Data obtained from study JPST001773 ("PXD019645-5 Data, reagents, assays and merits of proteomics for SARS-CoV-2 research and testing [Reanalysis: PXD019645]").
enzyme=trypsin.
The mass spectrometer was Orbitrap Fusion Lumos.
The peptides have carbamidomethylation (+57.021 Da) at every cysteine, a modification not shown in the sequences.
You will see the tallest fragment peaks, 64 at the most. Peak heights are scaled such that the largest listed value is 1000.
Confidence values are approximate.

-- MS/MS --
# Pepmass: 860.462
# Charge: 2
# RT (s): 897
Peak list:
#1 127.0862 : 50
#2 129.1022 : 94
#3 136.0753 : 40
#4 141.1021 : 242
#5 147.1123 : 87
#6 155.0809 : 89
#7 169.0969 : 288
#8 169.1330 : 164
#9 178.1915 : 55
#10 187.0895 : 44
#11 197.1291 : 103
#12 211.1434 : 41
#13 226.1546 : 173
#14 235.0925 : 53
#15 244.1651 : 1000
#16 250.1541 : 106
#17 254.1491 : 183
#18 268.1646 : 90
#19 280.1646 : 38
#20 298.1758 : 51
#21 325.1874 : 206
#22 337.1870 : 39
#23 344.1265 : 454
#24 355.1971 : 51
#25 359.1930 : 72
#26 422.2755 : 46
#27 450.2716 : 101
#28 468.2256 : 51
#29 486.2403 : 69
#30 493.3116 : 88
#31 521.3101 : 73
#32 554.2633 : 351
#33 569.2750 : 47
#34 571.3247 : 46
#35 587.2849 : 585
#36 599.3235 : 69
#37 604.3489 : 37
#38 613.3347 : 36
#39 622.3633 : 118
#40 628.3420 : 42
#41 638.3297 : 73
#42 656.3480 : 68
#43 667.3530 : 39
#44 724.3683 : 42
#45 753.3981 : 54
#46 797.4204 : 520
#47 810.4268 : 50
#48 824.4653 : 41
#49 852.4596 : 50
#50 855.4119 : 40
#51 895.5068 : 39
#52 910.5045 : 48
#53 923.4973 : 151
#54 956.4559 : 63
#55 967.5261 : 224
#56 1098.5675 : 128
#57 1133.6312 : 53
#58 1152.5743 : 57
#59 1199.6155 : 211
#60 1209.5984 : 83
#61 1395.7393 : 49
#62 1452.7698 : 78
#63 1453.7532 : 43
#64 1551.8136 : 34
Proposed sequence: APVGPVTMGLPLPMDPK (99%)
Elemental formula: C78H130N18O21S2
Matched intensity: 87%
Bond coverage: 12 of 16
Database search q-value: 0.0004
Measured neutral mass: 1718.909 Da
Residues the ladder does not order: A1-P2, P5-V6, P11-L12, P13-M14
Ion assignments: y2 (244.1651); y5 (587.2849); y7 (797.4204); internal PMD (344.1265); internal PLPMD (554.2633); b2 (169.0969); a2 (141.1021); y9 (967.5261); y11 (1199.6155); b4 (325.1874); internal PVG (254.1491); y2-H2O (226.1546); internal PV-CO (169.1330); b10 (923.4973); y10 (1098.5675); b7 (622.3633); b3-H2O (250.1541); internal PV (197.1291); internal PVGPV (450.2716); y1-H2O (129.1022); b3 (268.1646); internal GP (155.0809); a6 (493.3116); y1 (147.1123); y14 (1452.7698); b6 (521.3101); y3 (359.1930); internal PVTMGL (599.3235); internal PVTMG (486.2403); b8 (753.3981); b12 (1133.6312); internal PVT (298.1758); internal GPVT (355.1971); b9 (810.4268); internal GP-CO (127.0862); y13 (1395.7393); y8 (910.5045); y5-H2O (569.2750); internal LP (211.1434); a10 (895.5068); internal PVT-H2O (280.1646); b7-H2O (604.3489); y15 (1551.8136)